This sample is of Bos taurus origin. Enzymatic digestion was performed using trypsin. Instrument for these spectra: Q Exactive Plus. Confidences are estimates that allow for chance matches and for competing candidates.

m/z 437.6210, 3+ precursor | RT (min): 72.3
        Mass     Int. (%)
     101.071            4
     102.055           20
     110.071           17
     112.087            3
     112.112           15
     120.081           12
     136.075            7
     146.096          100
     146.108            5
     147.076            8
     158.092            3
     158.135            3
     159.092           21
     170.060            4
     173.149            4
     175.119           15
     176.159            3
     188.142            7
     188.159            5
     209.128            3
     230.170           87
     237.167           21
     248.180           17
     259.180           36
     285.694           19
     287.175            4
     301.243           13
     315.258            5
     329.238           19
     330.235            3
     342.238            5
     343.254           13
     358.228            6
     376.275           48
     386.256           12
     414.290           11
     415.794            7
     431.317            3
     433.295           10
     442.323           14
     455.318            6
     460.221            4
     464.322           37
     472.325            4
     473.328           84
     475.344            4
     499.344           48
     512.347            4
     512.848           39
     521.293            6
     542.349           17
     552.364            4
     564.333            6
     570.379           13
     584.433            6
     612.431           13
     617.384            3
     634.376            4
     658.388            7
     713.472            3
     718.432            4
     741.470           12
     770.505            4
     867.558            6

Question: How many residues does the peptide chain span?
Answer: 8 residues long.

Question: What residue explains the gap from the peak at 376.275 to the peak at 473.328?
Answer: That is a gap of 97.053, so it matches proline (P) (residue mass 97.053).

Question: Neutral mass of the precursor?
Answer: Subtract 1.00728 from the m/z and multiply the result by 3: 1309.841 Da.

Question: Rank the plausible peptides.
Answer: (+229.16)-VLGIEPPK(+229.16) (secure, 99%)

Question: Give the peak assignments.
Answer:
imm(E) 102.055
tag ion 230.170
y2²⁺ 237.167
y3²⁺ 285.694
a1 301.243
b1 329.238
y1 376.275
b2 442.323
y2-H2O 455.318
y2 473.328
b3 499.344
y3 570.379
a4 584.433
b4 612.431
a5 713.472
b5 741.470

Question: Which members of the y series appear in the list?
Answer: y1, y2 and y3.

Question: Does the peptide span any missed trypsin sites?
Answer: Missed cleavages: none.